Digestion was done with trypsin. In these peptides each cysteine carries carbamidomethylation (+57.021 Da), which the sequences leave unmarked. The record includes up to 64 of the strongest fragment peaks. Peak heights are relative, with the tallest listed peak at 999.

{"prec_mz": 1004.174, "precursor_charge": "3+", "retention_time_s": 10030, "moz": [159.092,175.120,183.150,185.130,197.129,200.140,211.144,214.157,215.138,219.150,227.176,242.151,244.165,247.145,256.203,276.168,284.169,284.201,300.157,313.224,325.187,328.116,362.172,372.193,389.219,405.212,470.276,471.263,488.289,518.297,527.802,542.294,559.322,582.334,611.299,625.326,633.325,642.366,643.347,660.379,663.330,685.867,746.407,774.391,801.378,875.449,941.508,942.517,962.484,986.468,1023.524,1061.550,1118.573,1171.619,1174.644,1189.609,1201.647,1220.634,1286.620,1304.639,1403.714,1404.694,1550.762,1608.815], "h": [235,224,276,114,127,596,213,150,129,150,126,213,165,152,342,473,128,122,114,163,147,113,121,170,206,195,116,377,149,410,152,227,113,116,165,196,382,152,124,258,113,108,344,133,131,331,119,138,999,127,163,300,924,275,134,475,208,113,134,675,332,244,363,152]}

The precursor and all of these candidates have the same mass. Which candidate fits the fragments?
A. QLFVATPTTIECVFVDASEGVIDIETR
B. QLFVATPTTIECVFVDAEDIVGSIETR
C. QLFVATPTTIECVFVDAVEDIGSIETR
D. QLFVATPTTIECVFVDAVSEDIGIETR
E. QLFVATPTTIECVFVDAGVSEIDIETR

Option E: QLFVATPTTIECVFVDAGVSEIDIETR.

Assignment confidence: confident, 99%
Fragment ions: 175.12 = y1, 197.13 = int(TI-H2O), 214.16 = a2, 215.14 = int(TI), 219.15 = int(FV-CO), 242.15 = b2, 247.15 = int(FV), 276.17 = y2, 300.16 = int(TPT), 362.17 = int(FVD), 372.19 = b3-NH3, 389.22 = b3, 405.21 = y3, 470.28 = b4-H2O, 471.26 = b4-NH3, 488.29 = b4, 518.30 = y4, 542.29 = b5-NH3, 559.32 = b5, 633.33 = y5, 642.37 = b6-H2O, 643.35 = b6-NH3, 660.38 = b6, 746.41 = y6, 875.45 = y7, 941.51 = b9-H2O, 942.52 = b9-H2O+i, 962.48 = y8, 1061.55 = y9, 1118.57 = y10, 1189.61 = y11, 1201.65 = b11, 1286.62 = y12-H2O, 1304.64 = y12, 1403.71 = y13, 1550.76 = y14